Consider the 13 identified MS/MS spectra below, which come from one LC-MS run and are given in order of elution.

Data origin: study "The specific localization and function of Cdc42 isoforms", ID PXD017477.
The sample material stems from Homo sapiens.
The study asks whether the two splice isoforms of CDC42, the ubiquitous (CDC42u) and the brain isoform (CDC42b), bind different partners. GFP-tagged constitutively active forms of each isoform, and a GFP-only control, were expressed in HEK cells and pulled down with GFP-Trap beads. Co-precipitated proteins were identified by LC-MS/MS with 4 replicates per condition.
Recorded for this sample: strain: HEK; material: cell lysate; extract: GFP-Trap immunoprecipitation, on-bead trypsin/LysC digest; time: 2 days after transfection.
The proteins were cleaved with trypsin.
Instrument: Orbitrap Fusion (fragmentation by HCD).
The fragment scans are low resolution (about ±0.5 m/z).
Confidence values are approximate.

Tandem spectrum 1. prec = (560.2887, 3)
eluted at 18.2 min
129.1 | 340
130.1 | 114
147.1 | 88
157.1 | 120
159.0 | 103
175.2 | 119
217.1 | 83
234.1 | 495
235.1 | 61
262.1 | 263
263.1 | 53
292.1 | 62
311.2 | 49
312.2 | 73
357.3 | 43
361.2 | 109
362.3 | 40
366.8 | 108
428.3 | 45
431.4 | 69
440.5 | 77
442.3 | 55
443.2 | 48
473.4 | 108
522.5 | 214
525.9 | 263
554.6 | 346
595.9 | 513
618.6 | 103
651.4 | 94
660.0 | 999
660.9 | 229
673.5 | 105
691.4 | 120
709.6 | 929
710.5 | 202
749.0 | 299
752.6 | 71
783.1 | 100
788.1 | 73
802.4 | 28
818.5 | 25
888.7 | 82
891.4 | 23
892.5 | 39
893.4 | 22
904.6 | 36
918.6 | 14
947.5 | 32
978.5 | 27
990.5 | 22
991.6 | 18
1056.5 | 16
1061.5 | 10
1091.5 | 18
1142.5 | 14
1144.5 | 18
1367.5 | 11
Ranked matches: {"NFVKEAEEISSNRR": "99%"}
Ion assignments:
157.1  y1-18
175.2  y1
234.1  a2
262.1  b2
361.2  b3
366.8  y6^2+
428.3  y3-17
431.4  y7^2+
440.5  y11^3+
473.4  y12^3+
554.6  p-18^3+
595.9  y10^2+
660.0  y11^2+
709.6  y12^2+
783.1  y13^2+
818.5  b7
947.5  b8
990.5  y8
991.6  y8 M+1
1061.5  y9

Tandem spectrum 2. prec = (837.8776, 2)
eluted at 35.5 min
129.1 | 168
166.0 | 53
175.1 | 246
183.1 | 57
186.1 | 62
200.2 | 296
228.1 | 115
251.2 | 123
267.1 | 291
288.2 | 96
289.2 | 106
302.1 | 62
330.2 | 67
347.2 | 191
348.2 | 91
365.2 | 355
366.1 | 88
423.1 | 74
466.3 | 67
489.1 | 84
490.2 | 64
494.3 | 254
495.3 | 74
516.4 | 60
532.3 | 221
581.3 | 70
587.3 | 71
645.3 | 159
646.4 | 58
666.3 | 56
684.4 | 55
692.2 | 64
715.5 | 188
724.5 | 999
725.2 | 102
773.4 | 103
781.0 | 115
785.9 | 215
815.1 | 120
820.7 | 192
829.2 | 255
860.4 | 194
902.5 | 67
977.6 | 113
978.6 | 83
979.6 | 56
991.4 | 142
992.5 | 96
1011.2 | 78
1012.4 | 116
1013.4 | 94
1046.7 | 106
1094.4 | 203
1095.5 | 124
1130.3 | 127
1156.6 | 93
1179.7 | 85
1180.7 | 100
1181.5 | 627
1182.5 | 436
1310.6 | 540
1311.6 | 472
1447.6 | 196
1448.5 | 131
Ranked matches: {"NIHESCMSQIGWNR": "90%"}
Ion assignments:
175.1  y1
200.2  a2
228.1  b2
289.2  y2
347.2  b3-18
365.2  b3
366.1  b3 M+1
466.3  a4
494.3  b4
495.3  b4 M+1
532.3  y4
581.3  b5
645.3  y5
646.4  y5 M+1
666.3  b6-18
684.4  b6
715.5  y12-18^2+
724.5  y12^2+
773.4  y6
781.0  y13^2+
829.2  p-18^2+
860.4  y7
902.5  b8
991.4  y8
992.5  y8 M+1
1012.4  b9-18
1013.4  b9-18 M+1
1094.4  y9
1095.5  y9 M+1
1181.5  y10
1182.5  y10 M+1
1310.6  y11
1311.6  y11 M+1
1447.6  y12
1448.5  y12 M+1

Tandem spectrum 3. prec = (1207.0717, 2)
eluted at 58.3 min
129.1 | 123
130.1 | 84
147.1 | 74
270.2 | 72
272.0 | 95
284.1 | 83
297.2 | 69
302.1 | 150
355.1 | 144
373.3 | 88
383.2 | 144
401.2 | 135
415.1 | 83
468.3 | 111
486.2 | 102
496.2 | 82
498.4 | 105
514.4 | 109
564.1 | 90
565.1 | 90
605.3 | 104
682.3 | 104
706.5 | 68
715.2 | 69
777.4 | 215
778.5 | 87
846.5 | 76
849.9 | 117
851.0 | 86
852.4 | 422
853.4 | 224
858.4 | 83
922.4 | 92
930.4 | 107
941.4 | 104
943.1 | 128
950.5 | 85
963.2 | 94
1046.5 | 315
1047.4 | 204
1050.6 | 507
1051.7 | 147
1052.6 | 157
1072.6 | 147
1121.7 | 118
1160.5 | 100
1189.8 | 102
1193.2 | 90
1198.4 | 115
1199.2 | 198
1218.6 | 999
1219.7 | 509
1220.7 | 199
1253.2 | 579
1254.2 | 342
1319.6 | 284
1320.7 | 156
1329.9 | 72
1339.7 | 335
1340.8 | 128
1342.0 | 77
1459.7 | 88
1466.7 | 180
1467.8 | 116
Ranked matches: {"EGDVLSNCEFTPAPTPQEHLTK": "90%"}
Ion assignments:
129.1  y1-18
147.1  y1
284.1  b3-18
302.1  b3
383.2  b4-18
401.2  b4
486.2  a5
496.2  b5-18
715.2  b7
849.9  y15^2+
852.4  y7
853.4  y7 M+1
930.4  b9-17
950.5  y17^2+
1050.6  y9
1051.7  y9 M+1
1121.7  y10
1218.6  y11
1219.7  y11 M+1
1319.6  y12
1320.7  y12 M+1
1466.7  y13
1467.8  y13 M+1

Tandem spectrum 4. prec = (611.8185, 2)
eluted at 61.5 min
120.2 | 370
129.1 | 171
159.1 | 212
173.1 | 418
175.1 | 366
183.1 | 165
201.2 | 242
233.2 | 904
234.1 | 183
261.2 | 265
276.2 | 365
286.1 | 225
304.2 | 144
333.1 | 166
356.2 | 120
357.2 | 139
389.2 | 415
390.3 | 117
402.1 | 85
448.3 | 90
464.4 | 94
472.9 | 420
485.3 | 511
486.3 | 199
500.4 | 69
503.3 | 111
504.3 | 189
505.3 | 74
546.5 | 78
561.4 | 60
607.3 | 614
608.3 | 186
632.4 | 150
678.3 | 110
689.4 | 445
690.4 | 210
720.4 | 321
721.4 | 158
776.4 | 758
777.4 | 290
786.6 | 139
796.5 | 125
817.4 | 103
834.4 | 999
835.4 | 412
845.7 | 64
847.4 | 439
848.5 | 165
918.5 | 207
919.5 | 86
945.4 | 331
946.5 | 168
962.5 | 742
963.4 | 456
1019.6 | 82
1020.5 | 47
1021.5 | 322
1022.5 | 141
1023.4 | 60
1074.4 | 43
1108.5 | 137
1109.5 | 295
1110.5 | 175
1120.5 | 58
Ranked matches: {"IFQNLCDITR": "90%"}
Ion assignments:
120.2  immonium F
175.1  y1
233.2  a2
261.2  b2
276.2  y2
304.2  y5^2+
389.2  y3 or b3
485.3  b4-18
503.3  b4
504.3  y4
505.3  y4 M+1
607.3  y5
608.3  y5 M+1
720.4  y6
721.4  y6 M+1
817.4  b7-17 or y7-17
834.4  y7
835.4  y7 M+1
962.5  y8
963.4  y8 M+1
1109.5  y9
1110.5  y9 M+1

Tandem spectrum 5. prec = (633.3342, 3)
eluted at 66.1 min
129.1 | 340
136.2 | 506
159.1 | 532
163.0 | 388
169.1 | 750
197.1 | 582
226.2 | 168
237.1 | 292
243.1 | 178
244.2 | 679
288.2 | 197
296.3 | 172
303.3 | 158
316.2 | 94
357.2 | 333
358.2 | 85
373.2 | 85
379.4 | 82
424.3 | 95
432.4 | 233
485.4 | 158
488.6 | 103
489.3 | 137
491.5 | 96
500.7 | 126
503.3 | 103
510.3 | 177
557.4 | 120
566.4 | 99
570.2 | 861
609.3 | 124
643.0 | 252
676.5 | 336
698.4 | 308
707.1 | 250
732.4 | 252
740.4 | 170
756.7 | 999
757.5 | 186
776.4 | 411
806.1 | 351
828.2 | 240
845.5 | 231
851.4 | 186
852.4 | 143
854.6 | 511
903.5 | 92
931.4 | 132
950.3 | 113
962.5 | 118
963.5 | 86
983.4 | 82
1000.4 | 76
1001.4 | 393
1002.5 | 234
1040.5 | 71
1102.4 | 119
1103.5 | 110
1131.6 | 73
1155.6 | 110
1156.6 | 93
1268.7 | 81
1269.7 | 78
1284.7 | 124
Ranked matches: {"SCPVVQSSQHLFLDLPK": "90%"}
Ion assignments:
129.1  y1-18
163.0  a2
226.2  y2-18
244.2  y2
288.2  b3
357.2  y3
358.2  y3 M+1
570.2  y15^3+
643.0  y11^2+
707.1  y12^2+
732.4  y6
756.7  y13^2+
806.1  y14^2+
828.2  b15^2+
845.5  y7
854.6  y15^2+
1284.7  y11

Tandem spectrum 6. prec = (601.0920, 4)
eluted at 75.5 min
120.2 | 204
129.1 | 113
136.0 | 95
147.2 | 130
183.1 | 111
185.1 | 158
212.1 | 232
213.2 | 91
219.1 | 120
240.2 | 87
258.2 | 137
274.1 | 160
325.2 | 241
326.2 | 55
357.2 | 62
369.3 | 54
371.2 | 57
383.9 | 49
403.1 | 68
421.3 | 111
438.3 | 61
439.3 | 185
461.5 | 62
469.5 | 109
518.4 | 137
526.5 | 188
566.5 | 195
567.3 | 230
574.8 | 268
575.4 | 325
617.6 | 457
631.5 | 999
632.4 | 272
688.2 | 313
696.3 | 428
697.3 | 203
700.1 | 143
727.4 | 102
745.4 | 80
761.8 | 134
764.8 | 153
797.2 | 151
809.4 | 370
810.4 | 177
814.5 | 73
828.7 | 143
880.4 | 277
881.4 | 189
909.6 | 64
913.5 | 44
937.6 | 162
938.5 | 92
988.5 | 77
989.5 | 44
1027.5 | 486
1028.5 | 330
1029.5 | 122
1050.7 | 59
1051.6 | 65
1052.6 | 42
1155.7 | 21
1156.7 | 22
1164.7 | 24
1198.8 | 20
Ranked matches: {"VLRETKPIPNLIFAIEQYEK": "99%"}
Ion assignments:
120.2  immonium F
129.1  y1-18
136.0  immonium Y
147.2  y1
185.1  a2 or b3^2+
258.2  y2-18
369.3  b3
421.3  y3-18 or b11^3+
439.3  y3
469.5  b8^2+
567.3  y4
574.8  b10^2+
631.5  b11^2+
688.2  b12^2+
696.3  y5
697.3  y5 M+1
727.4  b6
761.8  b13^2+
797.2  b14^2+
809.4  y6
810.4  y6 M+1
880.4  y7
881.4  y7 M+1
937.6  b8
938.5  b8 M+1
1027.5  y8
1028.5  y8 M+1

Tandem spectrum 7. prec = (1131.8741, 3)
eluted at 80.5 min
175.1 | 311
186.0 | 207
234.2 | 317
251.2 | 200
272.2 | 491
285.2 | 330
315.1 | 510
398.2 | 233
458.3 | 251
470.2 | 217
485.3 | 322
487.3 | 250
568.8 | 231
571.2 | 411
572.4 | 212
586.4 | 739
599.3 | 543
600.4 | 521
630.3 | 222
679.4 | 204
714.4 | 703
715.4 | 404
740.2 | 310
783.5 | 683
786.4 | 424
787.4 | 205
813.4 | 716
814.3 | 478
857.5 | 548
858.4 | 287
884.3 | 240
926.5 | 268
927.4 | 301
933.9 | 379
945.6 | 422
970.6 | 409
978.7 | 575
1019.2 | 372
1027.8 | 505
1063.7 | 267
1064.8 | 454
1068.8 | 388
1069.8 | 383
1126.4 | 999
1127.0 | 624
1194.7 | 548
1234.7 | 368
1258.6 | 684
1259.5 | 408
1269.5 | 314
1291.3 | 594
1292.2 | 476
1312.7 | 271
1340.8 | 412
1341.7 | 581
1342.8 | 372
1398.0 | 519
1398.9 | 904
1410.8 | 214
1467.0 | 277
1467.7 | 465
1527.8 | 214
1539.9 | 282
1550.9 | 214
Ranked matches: {"ANEFHDVNCEVVAVSVDSHFSHLAWINTPR": "90%"}
Ion assignments:
175.1  y1
186.0  b2
272.2  y2
315.1  b3
398.2  b7-18^2+
470.2  y4-17
487.3  y4
599.3  b5
600.4  y5
630.3  b11^2+
679.4  b12^2+
714.4  b6
715.4  b6 M+1
783.5  y13^2+
786.4  y6
787.4  y6 M+1
813.4  b7
814.3  b7 M+1
857.5  y7
858.4  y7 M+1
927.4  b8
933.9  y16^2+
970.6  y8
1019.2  y18^2+
1068.8  y19^2+
1194.7  y10
1258.6  b11
1259.5  b11 M+1
1269.5  b23^2+
1291.3  y23^2+
1340.8  y24^2+
1341.7  y11
1342.8  y11 M+1
1398.0  y25^2+ or b25^2+
1467.0  y26^2+
1527.8  b14

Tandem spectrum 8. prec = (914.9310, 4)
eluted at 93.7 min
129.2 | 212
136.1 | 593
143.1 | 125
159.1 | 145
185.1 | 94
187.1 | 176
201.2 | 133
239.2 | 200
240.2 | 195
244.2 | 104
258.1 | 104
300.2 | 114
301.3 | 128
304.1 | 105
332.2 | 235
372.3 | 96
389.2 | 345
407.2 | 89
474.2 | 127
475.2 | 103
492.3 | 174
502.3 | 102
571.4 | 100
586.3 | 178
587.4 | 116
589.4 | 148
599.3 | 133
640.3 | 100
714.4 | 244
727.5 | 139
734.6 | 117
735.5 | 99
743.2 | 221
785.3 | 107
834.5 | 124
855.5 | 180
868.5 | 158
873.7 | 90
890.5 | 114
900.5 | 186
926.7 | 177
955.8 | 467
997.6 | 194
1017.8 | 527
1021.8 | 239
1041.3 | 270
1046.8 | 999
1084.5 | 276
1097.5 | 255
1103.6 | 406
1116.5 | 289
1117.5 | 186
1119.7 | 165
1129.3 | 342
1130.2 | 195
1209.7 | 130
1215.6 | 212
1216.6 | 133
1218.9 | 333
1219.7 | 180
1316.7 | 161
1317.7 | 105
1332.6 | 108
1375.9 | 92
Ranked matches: {"EGYGLSWNSNLSGHLLSASDDHTVCLWDINAGPK": "90%"}
Ion assignments:
129.2  y1-18
136.1  immonium Y
159.1  immonium W
187.1  b2
244.2  y2
300.2  y6^2+
301.3  y3
332.2  b3-18
372.3  y4
389.2  b4-18
407.2  b4
502.3  b5-18
589.4  b6-18
599.3  y6
714.4  y7
727.5  y13^2+
900.5  y8
955.8  y27^3+
1017.8  y28^3+
1021.8  y19^2+
1046.8  y29^3+
1084.5  y30^3+
1103.6  y31^3+
1116.5  y10
1117.5  y10 M+1
1119.7  b31^3+
1215.6  y11
1216.6  y11 M+1
1218.9  y23^2+
1316.7  y12
1317.7  y12 M+1
1332.6  y25^2+
1375.9  y26^2+

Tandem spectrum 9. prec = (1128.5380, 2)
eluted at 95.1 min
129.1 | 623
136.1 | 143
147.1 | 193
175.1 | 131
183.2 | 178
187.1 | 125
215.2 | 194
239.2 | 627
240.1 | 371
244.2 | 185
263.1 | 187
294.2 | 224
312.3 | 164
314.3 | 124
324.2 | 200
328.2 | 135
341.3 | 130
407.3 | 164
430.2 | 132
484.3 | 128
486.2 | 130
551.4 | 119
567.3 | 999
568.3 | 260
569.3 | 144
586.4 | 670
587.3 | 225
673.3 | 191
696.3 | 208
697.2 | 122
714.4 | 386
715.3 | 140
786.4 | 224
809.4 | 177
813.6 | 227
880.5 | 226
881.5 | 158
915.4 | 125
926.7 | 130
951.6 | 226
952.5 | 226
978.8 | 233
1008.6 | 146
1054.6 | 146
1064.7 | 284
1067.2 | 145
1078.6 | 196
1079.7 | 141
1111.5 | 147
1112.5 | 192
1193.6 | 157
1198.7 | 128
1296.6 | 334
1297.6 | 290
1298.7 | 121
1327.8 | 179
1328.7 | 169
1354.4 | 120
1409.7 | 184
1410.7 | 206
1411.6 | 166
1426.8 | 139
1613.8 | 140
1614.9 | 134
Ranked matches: {"VDLNSNGFICDYELHELFK": "90%"}
Ion assignments:
129.1  y1-18
136.1  immonium Y
147.1  y1
187.1  a2
215.2  b2
294.2  y2
328.2  b3
407.3  y3
673.3  y5
786.4  y6
915.4  y7
1078.6  y8
1079.7  y8 M+1
1193.6  y9
1296.6  y10
1297.6  y10 M+1
1409.7  y11
1613.8  y13
1614.9  y13 M+1

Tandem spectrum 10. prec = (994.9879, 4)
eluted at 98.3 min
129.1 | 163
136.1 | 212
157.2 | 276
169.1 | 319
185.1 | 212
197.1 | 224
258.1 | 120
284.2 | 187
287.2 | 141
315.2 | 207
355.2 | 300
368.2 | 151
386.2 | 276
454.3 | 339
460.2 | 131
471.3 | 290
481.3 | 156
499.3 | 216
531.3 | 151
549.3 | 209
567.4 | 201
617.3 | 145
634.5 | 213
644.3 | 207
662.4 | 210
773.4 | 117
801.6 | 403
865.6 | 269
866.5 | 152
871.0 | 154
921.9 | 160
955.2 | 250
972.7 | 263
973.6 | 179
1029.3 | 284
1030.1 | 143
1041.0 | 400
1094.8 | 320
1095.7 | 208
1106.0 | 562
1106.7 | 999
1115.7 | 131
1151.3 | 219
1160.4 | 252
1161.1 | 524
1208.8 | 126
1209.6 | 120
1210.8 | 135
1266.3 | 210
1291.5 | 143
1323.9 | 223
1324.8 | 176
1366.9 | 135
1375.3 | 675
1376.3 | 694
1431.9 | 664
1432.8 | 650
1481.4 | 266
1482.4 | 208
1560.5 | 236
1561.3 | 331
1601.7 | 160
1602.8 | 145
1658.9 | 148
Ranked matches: {"ALSGGLYPVSAVLCDDDIMLTIKPGEHGSTYGGNPLGCR": "90%"}
Ion assignments:
136.1  immonium Y
157.2  a2 or y1-18
185.1  b2
368.2  b5-18
386.2  b5
471.3  a6
481.3  b6-18
499.3  b6
634.5  a7
644.3  b7-18
662.4  b7
773.4  y8
801.6  y16^2+
865.6  y17^2+
921.9  y18^2+
972.7  y19^2+
1029.3  y20^2+
1041.0  y30^3+
1094.8  y21^2+
1106.0  y32^3+
1115.7  b12 or b22-18^2+
1151.3  y22^2+
1160.4  y33^3+
1208.8  y23^2+
1266.3  y24^2+
1323.9  y25^2+
1375.3  y26^2+
1431.9  y27^2+
1481.4  y28^2+
1560.5  y30^2+
1601.7  y16

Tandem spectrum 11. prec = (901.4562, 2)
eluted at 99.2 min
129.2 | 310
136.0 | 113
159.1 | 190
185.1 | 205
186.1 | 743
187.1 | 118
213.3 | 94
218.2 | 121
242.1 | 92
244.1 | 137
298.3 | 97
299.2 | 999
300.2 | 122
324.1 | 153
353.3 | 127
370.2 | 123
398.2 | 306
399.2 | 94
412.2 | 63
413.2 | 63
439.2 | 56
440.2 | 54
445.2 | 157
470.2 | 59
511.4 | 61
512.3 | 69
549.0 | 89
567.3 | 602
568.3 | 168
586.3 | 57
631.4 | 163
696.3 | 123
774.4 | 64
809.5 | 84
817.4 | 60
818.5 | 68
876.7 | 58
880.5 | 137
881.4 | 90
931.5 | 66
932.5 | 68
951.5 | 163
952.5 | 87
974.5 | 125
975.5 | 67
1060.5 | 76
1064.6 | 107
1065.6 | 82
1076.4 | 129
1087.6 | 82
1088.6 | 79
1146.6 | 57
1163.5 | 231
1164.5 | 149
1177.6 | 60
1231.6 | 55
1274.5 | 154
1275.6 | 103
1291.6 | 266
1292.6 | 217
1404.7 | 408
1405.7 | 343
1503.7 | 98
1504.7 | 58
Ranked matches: {"ANLVIQCENWWNLAK": "90%"}
Ion assignments:
129.2  y1-18
159.1  immonium W
186.1  b2
218.2  y2
299.2  b3
370.2  a4
398.2  b4
399.2  b4 M+1
445.2  y4
511.4  b5
631.4  y5
817.4  y6
931.5  y7
1060.5  y8
1146.6  y9-17
1163.5  y9
1164.5  y9 M+1
1274.5  y10-17
1275.6  y10-17 M+1
1291.6  y10
1292.6  y10 M+1
1404.7  y11
1405.7  y11 M+1
1503.7  y12
1504.7  y12 M+1

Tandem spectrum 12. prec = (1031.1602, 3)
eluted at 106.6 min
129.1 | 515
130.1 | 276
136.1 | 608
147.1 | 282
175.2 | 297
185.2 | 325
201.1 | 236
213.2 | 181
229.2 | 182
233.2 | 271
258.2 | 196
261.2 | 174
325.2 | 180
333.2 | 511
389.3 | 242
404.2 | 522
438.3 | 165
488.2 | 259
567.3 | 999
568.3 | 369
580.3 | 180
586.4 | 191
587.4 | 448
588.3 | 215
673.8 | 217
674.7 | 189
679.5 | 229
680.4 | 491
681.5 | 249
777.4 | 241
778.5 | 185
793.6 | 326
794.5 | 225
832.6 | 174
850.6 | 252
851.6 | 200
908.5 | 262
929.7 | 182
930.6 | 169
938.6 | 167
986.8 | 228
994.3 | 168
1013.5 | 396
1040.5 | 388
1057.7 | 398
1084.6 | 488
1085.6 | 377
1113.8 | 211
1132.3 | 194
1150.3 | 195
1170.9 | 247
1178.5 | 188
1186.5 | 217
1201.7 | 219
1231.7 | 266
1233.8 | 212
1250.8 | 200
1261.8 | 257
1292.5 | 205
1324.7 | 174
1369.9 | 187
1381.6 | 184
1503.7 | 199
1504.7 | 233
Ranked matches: {"KPVIAAVNGYAFGGGCELAMMCDIIYAGEK": "90%"}
Ion assignments:
129.1  y1-18
136.1  immonium Y
147.1  y1
258.2  y2-18
325.2  b3
333.2  y3
404.2  y4
438.3  b4
567.3  y5
568.3  y5 M+1
580.3  b6
679.5  b7
680.4  y6
681.5  y6 M+1
793.6  b8 or y7
832.6  b9-18
850.6  b9
908.5  y8
1013.5  b10
1084.6  b11
1085.6  b11 M+1
1150.3  b23^2+ or y22^2+
1231.7  b12
1292.5  y25^2+

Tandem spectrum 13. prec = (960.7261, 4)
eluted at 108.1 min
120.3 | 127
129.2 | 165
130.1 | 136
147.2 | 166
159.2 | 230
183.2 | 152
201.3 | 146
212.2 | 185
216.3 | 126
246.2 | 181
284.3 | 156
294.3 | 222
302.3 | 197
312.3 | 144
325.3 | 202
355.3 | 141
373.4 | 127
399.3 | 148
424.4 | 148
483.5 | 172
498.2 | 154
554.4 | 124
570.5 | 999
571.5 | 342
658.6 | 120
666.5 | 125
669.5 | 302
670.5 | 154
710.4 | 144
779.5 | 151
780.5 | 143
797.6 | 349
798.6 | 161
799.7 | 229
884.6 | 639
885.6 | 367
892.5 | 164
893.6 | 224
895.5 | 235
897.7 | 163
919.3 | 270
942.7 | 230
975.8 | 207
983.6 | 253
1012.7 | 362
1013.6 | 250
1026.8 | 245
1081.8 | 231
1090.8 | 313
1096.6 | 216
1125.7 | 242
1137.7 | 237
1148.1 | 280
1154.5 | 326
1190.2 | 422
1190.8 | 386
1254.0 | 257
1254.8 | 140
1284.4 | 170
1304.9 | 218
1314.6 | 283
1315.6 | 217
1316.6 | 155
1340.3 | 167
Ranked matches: {"QTRPVQSWLCDPDAMEQGETPLTMLQSQVPNIVK": "90%"}
Ion assignments:
129.2  y1-18
147.2  y1
159.2  immonium W
212.2  b2-18
246.2  y2
399.3  b7^2+ or y7^2+
483.5  b4 or b8-18^2+
570.5  y5
571.5  y5 M+1
669.5  y6
670.5  y6 M+1
710.4  b6
779.5  b7-18 or y7-18
797.6  y7
798.6  y7 M+1
799.7  b14^2+
884.6  y8
885.6  y8 M+1
983.6  b8
1012.7  y9
1013.6  y9 M+1
1096.6  b9
1125.7  y10
1314.6  b11
1315.6  b11 M+1